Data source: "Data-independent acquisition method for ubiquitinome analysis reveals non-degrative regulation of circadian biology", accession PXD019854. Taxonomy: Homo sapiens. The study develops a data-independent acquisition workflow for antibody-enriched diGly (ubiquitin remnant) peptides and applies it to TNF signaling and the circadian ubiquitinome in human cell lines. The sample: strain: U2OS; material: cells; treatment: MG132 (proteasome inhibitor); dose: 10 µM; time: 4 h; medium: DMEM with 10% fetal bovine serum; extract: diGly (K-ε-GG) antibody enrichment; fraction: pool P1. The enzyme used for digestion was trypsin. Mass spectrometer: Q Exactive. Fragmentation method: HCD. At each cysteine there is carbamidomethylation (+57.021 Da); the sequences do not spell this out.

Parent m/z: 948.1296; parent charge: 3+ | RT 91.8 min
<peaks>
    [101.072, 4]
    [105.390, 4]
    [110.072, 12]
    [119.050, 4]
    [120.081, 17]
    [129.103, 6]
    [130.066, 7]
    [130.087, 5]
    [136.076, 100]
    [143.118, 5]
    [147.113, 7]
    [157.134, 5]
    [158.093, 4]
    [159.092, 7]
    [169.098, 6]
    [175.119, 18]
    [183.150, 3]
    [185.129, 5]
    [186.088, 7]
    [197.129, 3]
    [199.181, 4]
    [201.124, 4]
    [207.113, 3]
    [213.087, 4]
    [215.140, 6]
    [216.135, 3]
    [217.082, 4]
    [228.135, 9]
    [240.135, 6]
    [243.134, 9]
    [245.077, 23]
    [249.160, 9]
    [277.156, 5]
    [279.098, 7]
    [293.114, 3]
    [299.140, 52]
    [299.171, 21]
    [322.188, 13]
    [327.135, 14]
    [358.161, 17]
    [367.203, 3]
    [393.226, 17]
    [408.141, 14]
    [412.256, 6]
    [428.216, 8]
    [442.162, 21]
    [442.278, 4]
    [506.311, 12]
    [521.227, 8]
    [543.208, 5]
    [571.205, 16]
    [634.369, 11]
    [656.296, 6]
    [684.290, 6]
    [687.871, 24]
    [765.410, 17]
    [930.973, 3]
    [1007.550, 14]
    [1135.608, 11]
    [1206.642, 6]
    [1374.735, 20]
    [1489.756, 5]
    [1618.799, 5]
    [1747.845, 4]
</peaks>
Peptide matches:
#1 YYDEIINALEEDPAAQK[GG]MQLAFR [very strong]
Theoretical neutral mass: 2841.3643 Da | Precursor mass error: +0.9 ppm | Share of listed intensity explained: 85% | Bond coverage: 18 of 22 | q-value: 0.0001 | Protein match: Plexin-B2 (PLXNB2, O15031) | Residues: 1801-1823 | Species: Homo sapiens | Measured neutral mass: 2841.367 Da
Explained peaks: 175.12 (y1) | 322.19 (y2) | 393.23 (y3) | 506.31 (y4) | 634.37 (y5) | 765.41 (y6) | 1007.55 (y7) | 1135.61 (y8) | 1206.64 (y9) | 1374.74 (y11) | 687.87 (y11 2+) | 1489.76 (y12) | 1618.80 (y13) | 1747.85 (y14) | 930.97 (y15 2+) | 327.14 (b2) | 442.16 (b3) | 571.21 (b4) | 684.29 (b5) | 158.09 (y1-NH3) | 299.14 (a2) | 543.21 (a4) | 656.30 (a5) | 157.13 (internal AL-CO) | 169.10 (internal PA) | 185.13 (internal AL) | 186.09 (internal NA) | 213.09 (internal DP) | 215.14 (internal EI-CO) | 217.08 (internal DE-CO) | 228.14 (internal IN) | 240.14 (internal PAA) | 243.13 (internal EI) | 245.08 (internal DE) | 279.10 (internal YD) | 299.17 (internal INA) | 358.16 (internal DEI) | 408.14 (internal YDE) | 412.26 (internal IINA) | 428.22 (internal NALE) | 521.23 (internal YDEI) | 101.07 (imm(Q)) | 120.08 (imm(F)) | 136.08 (imm(Y))